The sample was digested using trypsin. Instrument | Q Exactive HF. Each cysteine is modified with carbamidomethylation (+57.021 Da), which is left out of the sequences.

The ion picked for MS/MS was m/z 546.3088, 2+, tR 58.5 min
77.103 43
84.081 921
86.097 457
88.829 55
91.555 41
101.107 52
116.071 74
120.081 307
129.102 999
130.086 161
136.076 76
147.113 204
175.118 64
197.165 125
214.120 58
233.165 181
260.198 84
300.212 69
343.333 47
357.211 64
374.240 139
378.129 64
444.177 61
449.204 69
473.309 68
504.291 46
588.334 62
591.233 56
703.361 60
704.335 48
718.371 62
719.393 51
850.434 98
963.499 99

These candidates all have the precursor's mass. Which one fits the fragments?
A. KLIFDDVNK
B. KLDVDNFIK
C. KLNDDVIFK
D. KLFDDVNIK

Which one? D, KLFDDVNIK. Ion matches (b and y): 3 for A, 5 for B, 3 for C and 10 for D.

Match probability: 99%
Marked peaks: [(129.10, "y1-H2O"), (84.08, "immonium K-NH3"), (86.10, "immonium L/I"), (120.08, "immonium F"), (147.11, "y1"), (130.09, "y1-NH3"), (374.24, "y3"), (963.50, "y8"), (850.43, "y7"), (260.20, "y2"), (473.31, "y4"), (378.13, "int(FDD)"), (357.21, "y3-NH3"), (718.37, "b6"), (588.33, "y5"), (703.36, "y6"), (101.11, "a1"), (504.29, "b4")]